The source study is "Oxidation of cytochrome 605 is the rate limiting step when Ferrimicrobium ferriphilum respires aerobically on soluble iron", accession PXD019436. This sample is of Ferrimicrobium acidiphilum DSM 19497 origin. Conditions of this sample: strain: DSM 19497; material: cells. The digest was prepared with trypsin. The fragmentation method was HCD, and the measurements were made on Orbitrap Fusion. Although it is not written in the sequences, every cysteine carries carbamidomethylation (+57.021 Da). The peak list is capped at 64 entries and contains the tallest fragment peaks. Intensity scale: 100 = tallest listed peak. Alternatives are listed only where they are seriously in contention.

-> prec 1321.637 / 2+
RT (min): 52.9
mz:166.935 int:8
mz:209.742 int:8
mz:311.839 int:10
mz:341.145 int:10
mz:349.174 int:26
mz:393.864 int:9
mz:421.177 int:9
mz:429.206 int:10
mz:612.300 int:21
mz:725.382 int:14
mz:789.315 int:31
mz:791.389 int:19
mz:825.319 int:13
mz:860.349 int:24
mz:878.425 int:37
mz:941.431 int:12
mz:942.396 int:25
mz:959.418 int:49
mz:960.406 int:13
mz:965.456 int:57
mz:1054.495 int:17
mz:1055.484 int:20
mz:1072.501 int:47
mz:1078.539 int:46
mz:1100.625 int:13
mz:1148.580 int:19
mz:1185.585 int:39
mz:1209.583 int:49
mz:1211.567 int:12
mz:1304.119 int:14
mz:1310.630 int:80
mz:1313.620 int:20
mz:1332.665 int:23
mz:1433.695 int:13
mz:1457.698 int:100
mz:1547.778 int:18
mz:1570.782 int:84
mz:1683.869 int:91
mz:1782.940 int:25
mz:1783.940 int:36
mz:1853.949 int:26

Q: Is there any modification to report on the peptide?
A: The answer is no.

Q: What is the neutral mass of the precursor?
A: In daltons, 2641.259, from (m/z − 1.00728) × 2.

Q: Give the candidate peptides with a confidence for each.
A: MTDPENTAVLLFTMLSSTQNVSDK
Probability correct: 99%

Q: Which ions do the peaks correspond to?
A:
y3: 349.174
y7: 791.389
y8: 878.425
y9: 965.456
y10: 1078.539
y11: 1209.583
y12: 1310.630
y13: 1457.698
y14: 1570.782
y15: 1683.869
y16: 1782.940
b7: 789.315
b8: 860.349
b9: 959.418
b10: 1072.501
b11: 1185.585
b12: 1332.665
b13: 1433.695
b9-NH3: 942.396
b10-H2O: 1054.495
b10-NH3: 1055.484
PEN internal: 341.145
PENTAV internal: 612.300
y16 iso1: 1783.940

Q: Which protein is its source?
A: HTH tetR-type domain-containing protein (FEAC_06710, A0A0D8FYN1), residues 147 to 170.

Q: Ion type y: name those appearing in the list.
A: y3, y7, y8, y9, y10, y11, y12, y13, y14, y15 and y16.

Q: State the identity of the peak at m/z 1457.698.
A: The m/z 1457.698 peak is y13, meaning the last 13 residues (FTMLSSTQNVSDK), charge 1+.

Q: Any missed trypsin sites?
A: No, none.